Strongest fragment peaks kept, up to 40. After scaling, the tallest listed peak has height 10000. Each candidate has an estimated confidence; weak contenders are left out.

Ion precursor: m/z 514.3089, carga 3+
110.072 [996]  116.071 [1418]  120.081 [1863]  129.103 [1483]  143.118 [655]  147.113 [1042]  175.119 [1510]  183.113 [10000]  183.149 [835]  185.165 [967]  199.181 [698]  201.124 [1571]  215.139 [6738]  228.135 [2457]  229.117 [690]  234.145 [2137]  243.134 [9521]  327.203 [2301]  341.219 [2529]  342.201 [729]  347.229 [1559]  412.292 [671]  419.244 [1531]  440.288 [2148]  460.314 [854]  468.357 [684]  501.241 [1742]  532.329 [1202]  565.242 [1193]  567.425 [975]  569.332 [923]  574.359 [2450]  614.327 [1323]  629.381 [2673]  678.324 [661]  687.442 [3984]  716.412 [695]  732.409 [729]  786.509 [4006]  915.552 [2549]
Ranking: {"KLIIVE[+14.0157]DSPLLMR": "outside chance, 25%", "KLIIVED[+14.0157]SPLLMR": "outside chance, 15%"}
Localization is not certain.
Peaks accounted for, assuming the first: 175.119 [y(1)] | 347.229 [b(6)-17^2+] | 419.244 [y(3)] | 468.357 [b(4)] | 532.329 [y(4)] | 567.425 [b(5)] | 629.381 [y(5)] | 716.412 [y(6)]

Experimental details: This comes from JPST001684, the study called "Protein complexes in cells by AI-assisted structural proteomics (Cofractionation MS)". In terms of species, the sample is from Bacillus subtilis subsp. subtilis str. 168. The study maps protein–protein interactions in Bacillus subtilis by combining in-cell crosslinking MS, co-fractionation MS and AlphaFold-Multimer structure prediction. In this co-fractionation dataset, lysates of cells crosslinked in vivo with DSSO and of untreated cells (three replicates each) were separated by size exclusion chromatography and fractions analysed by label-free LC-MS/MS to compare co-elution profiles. Experimental condition: strain: 168. The enzyme used for digestion was trypsin. Instrument for these spectra: Q Exactive.